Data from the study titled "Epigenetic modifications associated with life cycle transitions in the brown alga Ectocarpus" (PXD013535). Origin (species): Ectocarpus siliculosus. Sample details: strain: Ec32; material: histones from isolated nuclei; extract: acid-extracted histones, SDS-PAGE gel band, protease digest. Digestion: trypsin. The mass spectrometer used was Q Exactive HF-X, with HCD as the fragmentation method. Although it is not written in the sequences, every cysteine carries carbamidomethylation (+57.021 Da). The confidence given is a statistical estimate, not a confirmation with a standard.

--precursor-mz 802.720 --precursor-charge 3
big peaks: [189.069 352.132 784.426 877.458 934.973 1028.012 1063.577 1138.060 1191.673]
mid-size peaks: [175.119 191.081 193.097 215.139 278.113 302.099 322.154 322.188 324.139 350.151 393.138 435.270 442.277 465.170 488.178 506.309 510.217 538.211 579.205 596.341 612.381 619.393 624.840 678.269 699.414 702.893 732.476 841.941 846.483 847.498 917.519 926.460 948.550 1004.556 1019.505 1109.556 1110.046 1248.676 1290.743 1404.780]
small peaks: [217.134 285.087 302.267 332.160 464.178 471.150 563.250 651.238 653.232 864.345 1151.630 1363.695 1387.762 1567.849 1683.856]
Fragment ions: y1 175.119, b2 189.069, int. YN 278.113, int. DAD 302.099, int. YW-CO 322.154, y2 322.188, a3 324.139, int. YW 350.151, b3 352.132, int. DYN 393.138, y3 435.270, int. ADYN 464.178, int. WDAD 488.178, y4 506.309, a4 510.217, b4 538.211, y10²⁺ 596.341, y5 619.393, b5 653.232, y12²⁺ 702.893, y6 732.476, y13²⁺ 784.426, y14²⁺ 841.941, y7 847.498, y15²⁺ 877.458, y16-NH3²⁺ 926.460, y16²⁺ 934.973, y8 948.550, y17-NH3²⁺ 1019.505, y17²⁺ 1028.012, y9 1063.577, y19²⁺ 1138.060, y10 1191.673, y11 1290.743, y12-NH3 1387.762, y12 1404.780, y13 1567.849
Shortlist:
- MGYWDADYNVKDTDILALFR: very high, 99%
Chemical formula: C110H160N26O33S; Calculated mass: 2405.1362 Da; Bonds covered: 19 of 19; Organism: Ectocarpus siliculosus; Measured neutral mass: 2405.138 Da
Probable second peptide in the scan: EIDPFSAFSGIPGIR [z=2] - y4 442.277, y6 612.381, y7 699.414, y8 846.483, y9 917.519, y10 1004.556, y12 1248.676, y13 1363.695